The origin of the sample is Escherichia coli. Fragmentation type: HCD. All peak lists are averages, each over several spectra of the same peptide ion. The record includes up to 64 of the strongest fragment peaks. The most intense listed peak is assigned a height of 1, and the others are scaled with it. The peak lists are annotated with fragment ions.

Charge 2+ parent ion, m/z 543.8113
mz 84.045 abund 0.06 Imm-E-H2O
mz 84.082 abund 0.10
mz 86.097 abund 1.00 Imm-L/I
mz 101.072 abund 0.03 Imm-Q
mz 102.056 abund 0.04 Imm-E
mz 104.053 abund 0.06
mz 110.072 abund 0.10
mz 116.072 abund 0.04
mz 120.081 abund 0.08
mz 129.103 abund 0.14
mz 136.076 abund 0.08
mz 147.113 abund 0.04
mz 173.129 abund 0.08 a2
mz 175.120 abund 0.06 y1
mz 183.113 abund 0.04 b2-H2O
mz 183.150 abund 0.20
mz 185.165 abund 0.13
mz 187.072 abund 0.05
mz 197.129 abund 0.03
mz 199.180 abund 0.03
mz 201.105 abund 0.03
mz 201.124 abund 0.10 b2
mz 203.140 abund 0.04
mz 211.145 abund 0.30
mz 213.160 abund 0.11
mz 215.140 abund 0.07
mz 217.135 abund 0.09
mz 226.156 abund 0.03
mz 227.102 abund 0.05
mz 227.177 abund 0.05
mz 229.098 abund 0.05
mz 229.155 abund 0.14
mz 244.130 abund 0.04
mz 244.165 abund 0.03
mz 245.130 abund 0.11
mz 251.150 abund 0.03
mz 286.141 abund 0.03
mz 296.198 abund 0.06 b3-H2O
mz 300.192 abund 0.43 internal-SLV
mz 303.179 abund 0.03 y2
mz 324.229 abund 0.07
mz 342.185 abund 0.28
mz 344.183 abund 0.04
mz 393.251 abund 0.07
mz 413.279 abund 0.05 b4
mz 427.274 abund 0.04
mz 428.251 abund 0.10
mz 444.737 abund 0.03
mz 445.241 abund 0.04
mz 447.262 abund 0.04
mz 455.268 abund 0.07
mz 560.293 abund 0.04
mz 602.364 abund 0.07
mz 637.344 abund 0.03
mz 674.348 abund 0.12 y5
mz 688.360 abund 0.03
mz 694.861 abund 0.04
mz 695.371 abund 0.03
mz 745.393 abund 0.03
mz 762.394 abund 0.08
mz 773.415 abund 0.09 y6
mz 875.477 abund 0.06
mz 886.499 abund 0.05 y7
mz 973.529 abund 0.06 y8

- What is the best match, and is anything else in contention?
  ISLVEIEQR
Estimated probability: 99%

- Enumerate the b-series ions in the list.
  b2 and b4.

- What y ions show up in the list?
  y1, y2, y5, y6, y7 and y8.